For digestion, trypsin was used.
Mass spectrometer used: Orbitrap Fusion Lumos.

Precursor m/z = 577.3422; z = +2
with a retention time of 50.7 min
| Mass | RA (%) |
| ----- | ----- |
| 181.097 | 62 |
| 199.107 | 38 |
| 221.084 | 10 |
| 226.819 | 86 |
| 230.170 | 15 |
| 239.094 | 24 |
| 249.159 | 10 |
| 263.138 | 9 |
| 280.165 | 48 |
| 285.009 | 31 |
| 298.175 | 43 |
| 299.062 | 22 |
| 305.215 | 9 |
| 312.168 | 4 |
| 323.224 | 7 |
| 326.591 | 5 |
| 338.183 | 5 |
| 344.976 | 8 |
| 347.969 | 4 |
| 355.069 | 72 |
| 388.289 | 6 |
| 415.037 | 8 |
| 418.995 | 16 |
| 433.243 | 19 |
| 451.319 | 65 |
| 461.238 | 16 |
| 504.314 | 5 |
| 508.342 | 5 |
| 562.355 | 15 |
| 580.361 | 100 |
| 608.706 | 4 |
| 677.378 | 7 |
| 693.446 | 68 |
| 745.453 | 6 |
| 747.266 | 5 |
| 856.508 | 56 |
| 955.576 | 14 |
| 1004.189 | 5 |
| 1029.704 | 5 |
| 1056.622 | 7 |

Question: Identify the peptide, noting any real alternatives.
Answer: (+42.01)-IAAYIEK(+304.21)
Confidence: 0.98

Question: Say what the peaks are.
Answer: 580.36 -> y2, 693.45 -> y3, 451.32 -> y1, 856.51 -> y4, 280.17 -> b3-H2O, 298.18 -> b3, 433.24 -> a4, 461.24 -> b4, 562.36 -> y2-H2O, 305.22 -> whole tag